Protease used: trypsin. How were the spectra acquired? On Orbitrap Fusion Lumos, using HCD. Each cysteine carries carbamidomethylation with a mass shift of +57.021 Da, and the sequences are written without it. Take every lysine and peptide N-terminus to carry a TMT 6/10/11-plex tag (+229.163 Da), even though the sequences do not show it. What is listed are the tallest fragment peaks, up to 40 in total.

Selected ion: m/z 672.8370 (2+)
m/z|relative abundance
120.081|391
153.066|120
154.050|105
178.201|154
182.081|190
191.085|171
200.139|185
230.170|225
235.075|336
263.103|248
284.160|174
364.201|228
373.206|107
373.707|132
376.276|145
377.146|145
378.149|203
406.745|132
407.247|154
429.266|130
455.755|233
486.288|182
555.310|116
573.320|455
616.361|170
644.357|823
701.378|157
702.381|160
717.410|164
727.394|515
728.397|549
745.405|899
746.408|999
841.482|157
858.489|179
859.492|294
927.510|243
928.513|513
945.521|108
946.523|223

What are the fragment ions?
[(182.081, "y1 +Y"), (429.266, "b3 +AGA"), (486.288, "b4 +G"), (573.320, "b5 +S"), (644.357, "b6 +A"), (745.405, "b7 +T"), (858.489, "b8 +L"), (945.521, "b9 +S"), (555.310, "b5-H2O"), (727.394, "b7-H2O"), (927.510, "b9-H2O"), (616.361, "a6"), (717.410, "a7"), (373.206, "int(SATL)"), (230.170, "whole tag")]

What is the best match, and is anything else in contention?
1) AGAGSATLSM(+15.99)AY | 0.99

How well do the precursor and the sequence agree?
Theoretical m/z 672.8370; mass error 0.0 ppm.

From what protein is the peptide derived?
Malate dehydrogenase, mitochondrial (Mdh2, P08249), residues 242 to 253.

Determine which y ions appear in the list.
y1.